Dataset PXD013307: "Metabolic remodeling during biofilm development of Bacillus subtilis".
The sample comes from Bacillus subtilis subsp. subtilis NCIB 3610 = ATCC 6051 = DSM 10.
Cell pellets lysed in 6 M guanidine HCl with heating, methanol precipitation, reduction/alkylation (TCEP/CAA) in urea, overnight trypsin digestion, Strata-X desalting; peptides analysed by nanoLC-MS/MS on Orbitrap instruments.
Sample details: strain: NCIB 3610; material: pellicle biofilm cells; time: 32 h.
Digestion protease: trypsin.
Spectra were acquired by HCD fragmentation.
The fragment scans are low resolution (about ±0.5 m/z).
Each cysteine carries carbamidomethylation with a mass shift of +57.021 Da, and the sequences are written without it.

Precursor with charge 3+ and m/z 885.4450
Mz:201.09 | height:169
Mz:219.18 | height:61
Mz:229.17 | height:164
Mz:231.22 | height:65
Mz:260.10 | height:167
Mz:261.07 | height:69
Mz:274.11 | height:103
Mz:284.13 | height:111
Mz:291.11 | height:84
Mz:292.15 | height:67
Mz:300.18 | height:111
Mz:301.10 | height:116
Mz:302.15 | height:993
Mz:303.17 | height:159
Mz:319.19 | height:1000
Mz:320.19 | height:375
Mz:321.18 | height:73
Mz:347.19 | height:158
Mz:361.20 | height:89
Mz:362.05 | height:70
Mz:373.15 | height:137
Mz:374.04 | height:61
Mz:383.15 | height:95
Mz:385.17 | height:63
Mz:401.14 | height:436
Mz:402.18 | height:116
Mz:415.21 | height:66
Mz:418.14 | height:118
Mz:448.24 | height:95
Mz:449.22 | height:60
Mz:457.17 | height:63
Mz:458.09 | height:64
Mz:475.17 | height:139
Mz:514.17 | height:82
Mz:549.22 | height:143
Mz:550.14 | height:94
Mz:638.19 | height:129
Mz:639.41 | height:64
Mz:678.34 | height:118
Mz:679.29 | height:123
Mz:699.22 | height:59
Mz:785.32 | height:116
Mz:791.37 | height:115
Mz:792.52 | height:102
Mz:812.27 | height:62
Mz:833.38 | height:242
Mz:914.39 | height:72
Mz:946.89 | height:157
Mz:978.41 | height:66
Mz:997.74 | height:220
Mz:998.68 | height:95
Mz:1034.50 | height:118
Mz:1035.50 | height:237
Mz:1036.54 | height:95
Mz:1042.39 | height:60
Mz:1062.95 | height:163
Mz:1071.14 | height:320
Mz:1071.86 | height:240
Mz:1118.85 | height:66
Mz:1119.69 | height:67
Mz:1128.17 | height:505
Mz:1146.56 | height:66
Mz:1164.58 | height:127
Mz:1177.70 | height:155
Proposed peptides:
1) TAEVIFTAQNHLESAQEFYQSIK [99%]
Modified residues: none
Monoisotopic mass: 2653.3024 Da
Intensity explained: 41%
Organism: Bacillus subtilis
Assigned peaks:
  201.09 b4++
  260.10 y2
  274.11 a3
  284.13 b3-H2O
  302.15 b3
  347.19 y3
  373.15 a4
  383.15 b4-H2O
  401.14 b4
  402.18 b4 iso1
  457.17 y4-H2O
  475.17 y4
  514.17 b5
  638.19 y5
  785.32 y6
  833.38 b8
  914.39 y7
  946.89 y16++
  997.74 y17++
  1042.39 y8
  1071.14 y18++